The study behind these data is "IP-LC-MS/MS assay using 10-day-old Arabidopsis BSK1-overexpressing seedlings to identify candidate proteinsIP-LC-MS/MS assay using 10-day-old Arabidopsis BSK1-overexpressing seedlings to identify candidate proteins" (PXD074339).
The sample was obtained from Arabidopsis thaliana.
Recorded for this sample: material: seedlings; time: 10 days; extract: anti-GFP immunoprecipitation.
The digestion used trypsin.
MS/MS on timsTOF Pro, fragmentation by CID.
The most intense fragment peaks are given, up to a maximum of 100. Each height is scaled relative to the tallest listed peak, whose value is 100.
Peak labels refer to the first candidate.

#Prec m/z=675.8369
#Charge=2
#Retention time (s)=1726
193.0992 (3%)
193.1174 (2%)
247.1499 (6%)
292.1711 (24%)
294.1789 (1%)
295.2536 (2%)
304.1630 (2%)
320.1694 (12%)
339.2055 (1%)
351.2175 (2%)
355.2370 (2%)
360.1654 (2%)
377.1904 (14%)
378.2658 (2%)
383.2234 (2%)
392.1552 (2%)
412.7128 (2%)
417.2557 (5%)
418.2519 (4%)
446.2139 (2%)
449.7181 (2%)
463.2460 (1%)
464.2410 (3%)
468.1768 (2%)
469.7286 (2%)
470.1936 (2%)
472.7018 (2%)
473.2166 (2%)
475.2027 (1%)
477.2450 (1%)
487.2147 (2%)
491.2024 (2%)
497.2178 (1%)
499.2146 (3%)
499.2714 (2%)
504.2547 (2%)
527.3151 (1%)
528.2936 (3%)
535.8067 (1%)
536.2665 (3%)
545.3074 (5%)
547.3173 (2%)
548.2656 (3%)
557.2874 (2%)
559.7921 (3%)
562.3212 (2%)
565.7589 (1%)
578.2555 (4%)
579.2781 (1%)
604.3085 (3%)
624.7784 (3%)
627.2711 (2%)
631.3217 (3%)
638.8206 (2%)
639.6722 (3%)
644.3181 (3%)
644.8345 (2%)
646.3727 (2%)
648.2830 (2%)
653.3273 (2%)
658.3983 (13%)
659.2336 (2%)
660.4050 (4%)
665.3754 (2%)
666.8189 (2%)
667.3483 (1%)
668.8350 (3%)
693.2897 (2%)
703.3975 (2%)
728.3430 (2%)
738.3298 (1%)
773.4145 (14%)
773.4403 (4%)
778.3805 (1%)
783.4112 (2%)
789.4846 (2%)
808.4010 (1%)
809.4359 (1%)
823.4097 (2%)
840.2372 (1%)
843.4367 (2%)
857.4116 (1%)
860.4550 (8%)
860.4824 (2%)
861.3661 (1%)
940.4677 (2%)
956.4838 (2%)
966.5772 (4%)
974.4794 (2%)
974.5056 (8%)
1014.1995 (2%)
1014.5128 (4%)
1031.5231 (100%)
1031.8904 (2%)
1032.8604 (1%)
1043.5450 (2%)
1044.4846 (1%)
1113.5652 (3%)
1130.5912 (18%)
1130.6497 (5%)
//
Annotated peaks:
* 193.0992 = a1
* 292.1711 = a2
* 304.1630 = y2
* 355.2370 = LQL internal
* 377.1904 = b3
* 417.2557 = y3
* 473.2166 = b4-H2O
* 545.3074 = y4
* 557.2874 = y10-NH3²⁺
* 578.2555 = b5
* 658.3983 = y5
* 693.2897 = b6
* 773.4145 = y6
* 843.4367 = y7-NH3
* 860.4550 = y7
* 956.4838 = y8-H2O
* 974.4794 = y8
* 1031.5231 = y9
* 1113.5652 = y10-NH3
* 1130.5912 = y10
Putative peptide: [Carbamidomethyl]-YVGNSDLQLER
Confidence in the match: 85%
Other possibilities: nothing close
Chemical formula: C57H91N17O21
Explained intensity: 55%
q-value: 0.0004